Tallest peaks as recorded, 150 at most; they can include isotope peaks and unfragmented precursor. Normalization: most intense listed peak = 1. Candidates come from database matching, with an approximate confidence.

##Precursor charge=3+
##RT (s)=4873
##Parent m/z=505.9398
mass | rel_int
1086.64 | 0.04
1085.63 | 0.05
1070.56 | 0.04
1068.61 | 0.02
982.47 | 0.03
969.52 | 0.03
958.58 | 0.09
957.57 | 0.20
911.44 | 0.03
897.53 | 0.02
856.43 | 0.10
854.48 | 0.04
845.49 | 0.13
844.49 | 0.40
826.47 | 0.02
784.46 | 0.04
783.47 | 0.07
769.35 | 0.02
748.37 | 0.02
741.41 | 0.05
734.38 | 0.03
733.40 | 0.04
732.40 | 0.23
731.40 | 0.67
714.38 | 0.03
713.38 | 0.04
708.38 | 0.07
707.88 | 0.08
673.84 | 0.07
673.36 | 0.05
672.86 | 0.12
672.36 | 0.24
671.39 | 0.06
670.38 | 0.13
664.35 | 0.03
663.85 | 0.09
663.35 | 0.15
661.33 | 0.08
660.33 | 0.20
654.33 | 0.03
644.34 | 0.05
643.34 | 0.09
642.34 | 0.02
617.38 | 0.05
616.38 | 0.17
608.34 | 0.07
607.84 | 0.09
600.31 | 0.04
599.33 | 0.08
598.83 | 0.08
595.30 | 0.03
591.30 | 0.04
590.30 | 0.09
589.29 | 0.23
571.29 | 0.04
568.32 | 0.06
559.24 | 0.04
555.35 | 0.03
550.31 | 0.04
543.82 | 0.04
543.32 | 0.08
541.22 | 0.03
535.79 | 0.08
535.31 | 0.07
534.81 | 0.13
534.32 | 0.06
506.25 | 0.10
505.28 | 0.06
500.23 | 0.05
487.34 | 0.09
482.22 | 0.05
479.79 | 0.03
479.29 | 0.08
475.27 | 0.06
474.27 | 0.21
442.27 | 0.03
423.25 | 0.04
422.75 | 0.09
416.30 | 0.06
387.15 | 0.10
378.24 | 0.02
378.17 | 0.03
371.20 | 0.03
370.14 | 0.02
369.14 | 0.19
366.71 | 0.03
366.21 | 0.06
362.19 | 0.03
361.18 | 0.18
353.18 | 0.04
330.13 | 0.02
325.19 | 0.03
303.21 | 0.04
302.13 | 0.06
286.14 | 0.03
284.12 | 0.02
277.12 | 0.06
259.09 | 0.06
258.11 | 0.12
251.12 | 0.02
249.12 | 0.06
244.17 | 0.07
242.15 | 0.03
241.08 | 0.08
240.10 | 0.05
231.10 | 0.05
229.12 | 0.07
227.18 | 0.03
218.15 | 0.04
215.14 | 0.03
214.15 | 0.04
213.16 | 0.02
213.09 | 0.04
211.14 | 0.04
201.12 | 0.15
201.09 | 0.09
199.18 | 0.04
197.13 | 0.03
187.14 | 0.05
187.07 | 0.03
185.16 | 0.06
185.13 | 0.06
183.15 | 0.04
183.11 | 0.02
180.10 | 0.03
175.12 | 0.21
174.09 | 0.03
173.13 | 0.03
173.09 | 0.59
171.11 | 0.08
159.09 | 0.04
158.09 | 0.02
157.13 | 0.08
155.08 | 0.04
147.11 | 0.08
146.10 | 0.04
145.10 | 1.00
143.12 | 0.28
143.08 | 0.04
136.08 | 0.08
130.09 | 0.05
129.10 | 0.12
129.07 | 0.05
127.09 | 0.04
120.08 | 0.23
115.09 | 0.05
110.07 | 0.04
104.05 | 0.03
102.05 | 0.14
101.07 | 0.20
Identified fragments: 101.07 is immonium Q, 102.05 is immonium E, 145.10 is a(2), 146.10 is a(2) iso1, 155.08 is b(2)-H2O, 157.13 is AL-CO internal, 158.09 is y(1)-NH3, 173.09 is b(2), 174.09 is b(2) iso1, 175.12 is y(1), 185.13 is AL internal, 199.18 is LI-CO internal, 201.09 is AE internal, 201.12 is ID-CO internal, 214.15 is QL-CO internal, 227.18 is LI internal, 229.12 is ID internal, 240.10 is EQ-H2O internal, 242.15 is QL internal, 258.11 is EQ internal, 284.12 is b(3)-H2O, 302.13 is b(3), 303.21 is y(2), 330.13 is AEE internal, 366.21 is y(6)²⁺, 366.71 is y(6)²⁺ iso1, 369.14 is EEQ-H2O internal, 370.14 is EEQ-H2O internal iso1, 387.15 is EEQ internal, 416.30 is y(3), 422.75 is y(7)²⁺, 423.25 is y(7)²⁺ iso1, 442.27 is EALK internal, 479.29 is y(8)²⁺, 479.79 is y(8)²⁺ iso1, 487.34 is y(4), 534.32 is y(9)-H2O²⁺, 534.81 is y(9)-NH3²⁺, 535.31 is y(9)-NH3²⁺ iso1, 541.22 is b(5)-H2O, 543.32 is y(9)²⁺, 543.82 is y(9)²⁺ iso1, 559.24 is b(5), 598.83 is y(10)-H2O²⁺, 599.33 is y(10)-H2O²⁺ iso1, 607.84 is y(10)²⁺, 608.34 is y(10)²⁺ iso1, 616.38 is y(5), 617.38 is y(5) iso1, 663.35 is y(11)-H2O²⁺, 663.85 is y(11)-H2O²⁺ iso1, 664.35 is y(11)-H2O²⁺ iso2, 672.36 is y(11)²⁺, 672.86 is y(11)²⁺ iso1, 673.36 is y(11)²⁺ iso2, 707.88 is y(12)²⁺, 708.38 is y(12)²⁺ iso1, 731.40 is y(6), 732.40 is y(6) iso1, 733.40 is y(6) iso2, 826.47 is y(7)-H2O, 844.49 is y(7), 845.49 is y(7) iso1, 957.57 is y(8), 958.58 is y(8) iso1, 1068.61 is y(9)-NH3, 1085.63 is y(9), 1086.64 is y(9) iso1
Peptide candidates: {"TAEEQLIDEALKR": "99%"}
PTMs: none
Elemental formula: C64H110N18O24
Monoisotopic mass: 1514.7940 Da
Intensity explained: 61%
Backbone bonds with an ion: 12 of 12
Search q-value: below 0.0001
Observed mass: 1514.798 Da
Order taken from the database: none

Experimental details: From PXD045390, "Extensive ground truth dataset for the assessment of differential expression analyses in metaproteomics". The enzyme used for digestion was trypsin. The spectra come from Orbitrap Exploris 480, and fragmentation was by HCD.